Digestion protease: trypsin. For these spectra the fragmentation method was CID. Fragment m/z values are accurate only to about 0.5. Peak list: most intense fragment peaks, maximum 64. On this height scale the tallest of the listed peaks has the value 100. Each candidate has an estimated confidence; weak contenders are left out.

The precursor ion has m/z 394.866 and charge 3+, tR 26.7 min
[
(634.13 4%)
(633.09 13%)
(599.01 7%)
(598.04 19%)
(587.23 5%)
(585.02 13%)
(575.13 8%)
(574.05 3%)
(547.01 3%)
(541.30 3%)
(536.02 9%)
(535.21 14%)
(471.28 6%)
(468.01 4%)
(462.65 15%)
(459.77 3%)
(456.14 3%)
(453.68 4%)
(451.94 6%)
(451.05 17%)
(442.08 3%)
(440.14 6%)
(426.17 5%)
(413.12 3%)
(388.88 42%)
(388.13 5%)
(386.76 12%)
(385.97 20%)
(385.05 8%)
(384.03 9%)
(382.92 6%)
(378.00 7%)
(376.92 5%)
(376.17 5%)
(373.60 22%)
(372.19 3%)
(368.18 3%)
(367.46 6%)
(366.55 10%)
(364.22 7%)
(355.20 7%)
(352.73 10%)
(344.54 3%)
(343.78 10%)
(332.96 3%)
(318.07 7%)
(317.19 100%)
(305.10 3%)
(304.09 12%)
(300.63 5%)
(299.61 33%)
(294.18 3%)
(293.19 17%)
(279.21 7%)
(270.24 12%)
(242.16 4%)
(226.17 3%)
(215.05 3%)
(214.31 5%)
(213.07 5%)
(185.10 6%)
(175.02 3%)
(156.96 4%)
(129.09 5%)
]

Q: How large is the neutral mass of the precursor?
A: By the relation M = (m/z − 1.00728) × 3, M is 1181.576 Da.

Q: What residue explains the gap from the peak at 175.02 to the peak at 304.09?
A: A difference of 129.07 is observed; it matches glutamate (E), residue mass 129.04.

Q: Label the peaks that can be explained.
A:
| m/z | ion |
|---|---|
| 388.88 | p-H2O^3 |
| 299.61 | y4^2 |
| 598.04 | y4 |
| 451.05 | y3 |
| 293.19 | b5^2 |
| 535.21 | y8^2 |
| 585.02 | b5 |
| 304.09 | y2 |
| 366.55 | b6^2 |
| 599.01 | y4 isotope |
| 451.94 | y3 isotope |
| 242.16 | b2 |
| 456.14 | b4 |
| 175.02 | y1 |

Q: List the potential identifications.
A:
- LKDVEFM[+15.9949]ER, probability 0.99

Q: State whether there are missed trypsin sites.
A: Missed sites: 1, after K2.